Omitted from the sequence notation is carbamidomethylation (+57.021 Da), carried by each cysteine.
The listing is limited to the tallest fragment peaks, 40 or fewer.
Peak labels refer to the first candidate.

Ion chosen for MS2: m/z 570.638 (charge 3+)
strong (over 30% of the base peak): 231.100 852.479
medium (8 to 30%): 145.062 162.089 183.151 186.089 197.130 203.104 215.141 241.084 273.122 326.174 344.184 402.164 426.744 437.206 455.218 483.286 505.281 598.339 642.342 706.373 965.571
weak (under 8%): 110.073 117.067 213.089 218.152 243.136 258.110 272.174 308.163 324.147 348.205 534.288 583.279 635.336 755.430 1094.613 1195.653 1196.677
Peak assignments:
| m/z | ion |
|---|---|
| 218.15 | y2 +AK |
| 505.28 | y4 +WT |
| 642.34 | y5 +H |
| 755.43 | y6 +I |
| 852.48 | y7 +P |
| 426.74 | y7(2+) |
| 965.57 | y8 +I |
| 483.29 | y8(2+) |
| 1094.61 | y9 +E |
| 1195.65 | y10 +T |
| 598.34 | y10(2+) |
| 145.06 | b2 +SG |
| 273.12 | b3 +Q |
| 402.16 | b4 +E |
| 117.07 | a2 |
| 186.09 | GQ internal |
| 197.13 | LT-18 internal |
| 203.10 | TE-28 internal |
| 213.09 | TE-18 internal |
| 215.14 | LT internal |
| 231.10 | TE internal |
| 243.14 | EL internal |
| 258.11 | QE internal |
| 324.15 | HW internal |
| 326.17 | ELT-18 internal |
| 344.18 | ELT internal |
| 348.21 | PIH internal |
| 534.29 | PIHW internal |
| 635.34 | PIHWT internal |
| 706.37 | PIHWTA internal |
| 110.07 | immonium H |
Possible sequences:
#1 SGQELTEIPIHWTAK (99%)
Mods: none | Calculated monoisotopic mass: 1708.8784 Da | Intensity explained: 86% | Measured neutral mass: 1708.892 Da | Order not shown by the fragments: S1-G2, W12-T13, A14-K15

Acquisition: The sample was taken from Homo sapiens. These are HCD spectra.